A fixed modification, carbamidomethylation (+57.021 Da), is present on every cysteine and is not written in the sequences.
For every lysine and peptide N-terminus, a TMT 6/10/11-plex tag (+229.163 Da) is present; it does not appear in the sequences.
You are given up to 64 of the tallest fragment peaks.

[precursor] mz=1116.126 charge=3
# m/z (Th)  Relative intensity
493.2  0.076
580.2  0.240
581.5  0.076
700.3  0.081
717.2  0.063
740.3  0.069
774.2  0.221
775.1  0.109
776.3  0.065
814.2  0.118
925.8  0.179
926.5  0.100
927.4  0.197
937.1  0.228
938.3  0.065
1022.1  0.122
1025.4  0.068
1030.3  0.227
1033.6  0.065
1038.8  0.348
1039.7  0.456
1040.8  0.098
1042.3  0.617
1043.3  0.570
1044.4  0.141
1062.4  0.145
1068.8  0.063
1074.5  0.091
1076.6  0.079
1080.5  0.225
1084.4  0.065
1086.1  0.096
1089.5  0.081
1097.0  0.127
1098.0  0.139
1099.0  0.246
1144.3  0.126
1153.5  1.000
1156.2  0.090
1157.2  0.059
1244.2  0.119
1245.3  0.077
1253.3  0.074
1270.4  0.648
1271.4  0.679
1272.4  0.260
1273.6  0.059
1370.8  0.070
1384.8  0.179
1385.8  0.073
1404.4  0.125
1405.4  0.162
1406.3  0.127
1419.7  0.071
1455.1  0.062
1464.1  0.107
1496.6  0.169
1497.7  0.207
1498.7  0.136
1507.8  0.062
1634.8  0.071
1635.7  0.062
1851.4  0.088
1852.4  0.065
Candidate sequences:
1. SGYYNLDGGNPEGCTQCFCYGHSASCR (99%)
Modifications: only the fixed ones
Calculated mass: 3345.3535 Da
Matched intensity: 39%
Cleavages seen: 14 of 26
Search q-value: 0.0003
From protein: Laminin subunit gamma-2 (LAMC2, Q13753)
Location: 171-197
Taxon: Homo sapiens
Precursor neutral mass: 3345.356 Da
Marked peaks: {"1270.4": "b10", "1042.3": "b7", "1038.8": "y17^2", "580.2": "y5", "937.1": "y8", "774.2": "y7", "1497.7": "b25-H2O^2", "927.4": "b6", "925.8": "y15^2", "1496.6": "b12", "1405.4": "y24^2", "1144.3": "y20-NH3^2 or y20-H2O^2", "1404.4": "y11", "1244.2": "y10", "814.2": "b5", "775.1": "y7+i", "700.3": "b4", "1245.3": "y10+i", "493.2": "y4", "1253.3": "b10-NH3", "1025.4": "b7-NH3", "938.3": "y8+i", "717.2": "y6"}

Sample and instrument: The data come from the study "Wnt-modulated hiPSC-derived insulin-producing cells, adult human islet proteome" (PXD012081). Biological source: Homo sapiens. Conditions of this sample: run type: fraction series; material: hiPSC-derived pancreatic endocrine cells and adult pancreatic islets (mixed in TMT pool); extract: basic pH reversed-phase peptide fraction. The digestion used trypsin. Precursors were fragmented using CID; instrument: Orbitrap Fusion. Low-resolution MS/MS; allow 0.5 m/z on fragment masses.